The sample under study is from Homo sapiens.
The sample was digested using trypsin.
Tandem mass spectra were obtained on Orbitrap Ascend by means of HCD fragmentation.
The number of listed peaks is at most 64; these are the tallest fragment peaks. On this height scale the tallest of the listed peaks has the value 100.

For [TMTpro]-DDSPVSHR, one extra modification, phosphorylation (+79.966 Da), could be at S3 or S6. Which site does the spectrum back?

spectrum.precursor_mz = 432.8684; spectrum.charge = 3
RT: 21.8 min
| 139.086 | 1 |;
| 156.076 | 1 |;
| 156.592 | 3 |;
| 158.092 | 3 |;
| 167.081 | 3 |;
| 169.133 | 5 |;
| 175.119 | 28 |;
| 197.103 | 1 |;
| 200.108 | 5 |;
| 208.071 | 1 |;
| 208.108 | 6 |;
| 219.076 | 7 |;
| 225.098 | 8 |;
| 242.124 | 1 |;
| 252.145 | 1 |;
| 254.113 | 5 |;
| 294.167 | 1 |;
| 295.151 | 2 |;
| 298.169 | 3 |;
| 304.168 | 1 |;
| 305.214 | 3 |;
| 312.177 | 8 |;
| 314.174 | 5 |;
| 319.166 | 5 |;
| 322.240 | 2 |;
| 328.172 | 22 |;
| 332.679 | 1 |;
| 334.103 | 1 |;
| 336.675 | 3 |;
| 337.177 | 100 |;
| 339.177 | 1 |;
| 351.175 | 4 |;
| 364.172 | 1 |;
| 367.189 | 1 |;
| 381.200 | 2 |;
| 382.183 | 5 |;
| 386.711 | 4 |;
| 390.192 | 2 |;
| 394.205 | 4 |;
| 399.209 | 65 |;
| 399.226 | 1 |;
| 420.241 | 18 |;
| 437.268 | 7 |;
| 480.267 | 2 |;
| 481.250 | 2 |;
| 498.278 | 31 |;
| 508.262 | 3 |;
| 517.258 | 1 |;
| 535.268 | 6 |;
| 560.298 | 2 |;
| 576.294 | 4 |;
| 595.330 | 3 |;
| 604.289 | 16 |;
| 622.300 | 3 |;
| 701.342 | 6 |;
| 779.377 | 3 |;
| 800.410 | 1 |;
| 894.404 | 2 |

Compatible with y3(2+) at 200.108, y3 at 399.209 and y4 at 498.278: S3. Not compatible: S6. The modification is placed on S3, which gives [TMTpro]-DDS[Phospho]PVSHR.

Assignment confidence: 0.99
Matched peaks: y2(2+) at 156.592; y1-NH3 at 158.092; y1 at 175.119; int(SH-CO) at 197.103; y3(2+) at 200.108; int(SH) at 225.098; y2-H2O at 294.167; y2-NH3 at 295.151; y5(2+) at 298.169; tag ion at 305.214; y2 at 312.177; y6-H3PO4(2+) at 332.679; y3-H2O at 381.200; y3-NH3 at 382.183; y7-H3PO4(2+) at 390.192; y3 at 399.209; b1 at 420.241; y4-H2O at 480.267; y4-NH3 at 481.250; y4 at 498.278; b2-H2O at 517.258; b2 at 535.268; y5 at 595.330; b3-H3PO4 at 604.289; b4-H3PO4 at 701.342; y7-H3PO4 at 779.377; b5-H3PO4 at 800.410